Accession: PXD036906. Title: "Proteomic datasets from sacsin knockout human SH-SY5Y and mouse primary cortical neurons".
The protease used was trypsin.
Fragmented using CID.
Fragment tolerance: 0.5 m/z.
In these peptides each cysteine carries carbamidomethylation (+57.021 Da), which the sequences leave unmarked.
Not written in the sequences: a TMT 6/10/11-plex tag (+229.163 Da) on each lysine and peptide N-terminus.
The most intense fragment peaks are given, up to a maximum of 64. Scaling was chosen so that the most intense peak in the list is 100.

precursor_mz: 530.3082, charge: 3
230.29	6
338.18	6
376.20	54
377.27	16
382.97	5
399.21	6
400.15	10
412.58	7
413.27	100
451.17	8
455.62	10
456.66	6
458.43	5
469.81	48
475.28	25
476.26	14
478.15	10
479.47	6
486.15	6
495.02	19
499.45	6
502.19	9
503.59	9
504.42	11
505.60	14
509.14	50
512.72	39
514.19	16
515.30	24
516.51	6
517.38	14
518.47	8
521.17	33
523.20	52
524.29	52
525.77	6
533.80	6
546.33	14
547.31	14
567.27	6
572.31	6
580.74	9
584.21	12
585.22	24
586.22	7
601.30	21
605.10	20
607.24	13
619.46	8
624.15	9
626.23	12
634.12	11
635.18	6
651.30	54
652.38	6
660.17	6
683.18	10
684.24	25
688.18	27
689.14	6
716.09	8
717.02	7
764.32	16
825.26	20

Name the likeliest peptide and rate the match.
SEIEHLQFK (very high)

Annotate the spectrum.
376.20 → y1
523.20 → y2
651.30 → y3
764.32 → y4
451.17 → y5^2+
572.31 → y7^2+
688.18 → b4
825.26 → b5
413.27 → b5^2+
469.81 → b6^2+
533.80 → b7^2+
607.24 → b8^2+
377.27 → y1 isotope
652.38 → y3 isotope
689.14 → b4 isotope

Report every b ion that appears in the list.
b4, b5, b6, b7 and b8.